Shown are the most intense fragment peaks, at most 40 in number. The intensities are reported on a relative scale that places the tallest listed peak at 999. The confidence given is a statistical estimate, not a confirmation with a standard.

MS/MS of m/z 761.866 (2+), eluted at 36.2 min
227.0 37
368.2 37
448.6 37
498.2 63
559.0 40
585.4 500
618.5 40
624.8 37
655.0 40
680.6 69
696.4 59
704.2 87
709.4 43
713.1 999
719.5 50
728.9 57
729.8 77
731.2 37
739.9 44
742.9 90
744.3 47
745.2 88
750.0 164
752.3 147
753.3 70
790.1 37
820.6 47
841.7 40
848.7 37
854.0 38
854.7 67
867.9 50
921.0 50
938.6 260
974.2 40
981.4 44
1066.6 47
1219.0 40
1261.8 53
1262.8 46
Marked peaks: {"y7": 696.4, "b11-H2O": 752.3}
Possible identities: {"SGGDAGGGGGPGGRGPGPR": "uncertain, 40%", "GGGGSGGGEPPKSPPER": "outside chance, 20%"}
The fragments do not clearly separate these candidates.
Observed mass: 1521.717 Da

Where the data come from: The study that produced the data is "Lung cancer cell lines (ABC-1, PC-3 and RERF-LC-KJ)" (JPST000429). Material from Homo sapiens was analysed. Sample details: strain: PC-3; material: cells; health: lung adenocarcinoma. The peptides come from proteins digested with trypsin. Spectra were acquired by CID fragmentation; the instrument was LTQ Orbitrap. Fragment masses are of low resolution, good to about 0.5 m/z.